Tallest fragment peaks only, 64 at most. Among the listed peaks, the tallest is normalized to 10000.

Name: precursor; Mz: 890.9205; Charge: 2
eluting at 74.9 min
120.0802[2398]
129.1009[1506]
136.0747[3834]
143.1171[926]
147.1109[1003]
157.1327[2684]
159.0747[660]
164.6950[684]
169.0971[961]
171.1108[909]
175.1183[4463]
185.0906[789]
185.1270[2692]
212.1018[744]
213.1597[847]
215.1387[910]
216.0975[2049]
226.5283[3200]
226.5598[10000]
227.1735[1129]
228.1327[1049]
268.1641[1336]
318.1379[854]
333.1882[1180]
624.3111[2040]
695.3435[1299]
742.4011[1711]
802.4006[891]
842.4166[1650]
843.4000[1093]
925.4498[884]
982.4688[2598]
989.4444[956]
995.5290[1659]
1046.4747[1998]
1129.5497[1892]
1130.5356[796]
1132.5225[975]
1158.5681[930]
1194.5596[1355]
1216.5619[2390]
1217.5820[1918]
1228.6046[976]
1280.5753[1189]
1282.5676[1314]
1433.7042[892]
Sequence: ALTNTSFGM[Oxidation]FASGFGTR [0.99]
Modified residues: oxidation on M9 | Chemical formula: C78H117N21O25S | Theoretical neutral mass: 1779.8250 Da | Precursor error: +0.8 ppm | Share of listed intensity explained: 40% | Backbone bonds with an ion: 9 of 16 | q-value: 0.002 | Neutral mass: 1779.826 Da | Cleavage: one end was not made by the enzyme | Residues the ladder does not order: A1-L2, T3-T5, S6-F7, S12-F14, G15-T16
Annotation:
ion	m/z
y1	175.1183
b2	185.1270
a2	157.1327
y10-CH4SO	982.4688
F immonium	120.0802
ASG internal	216.0975
y6	624.3111
y10	1046.4747
y11-CH4SO	1129.5497
y8	842.4166
b3-H2O	268.1641
y7	695.3435
y12	1280.5753
y3	333.1882
y9	989.4444
y9-CH4SO	925.4498

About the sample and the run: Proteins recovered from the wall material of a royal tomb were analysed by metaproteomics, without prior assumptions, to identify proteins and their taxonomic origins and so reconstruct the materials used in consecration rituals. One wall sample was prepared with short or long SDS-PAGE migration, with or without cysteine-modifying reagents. Experimental condition: material: tomb wall material. The sample was digested using trypsin. Data were collected on Orbitrap Exploris 480.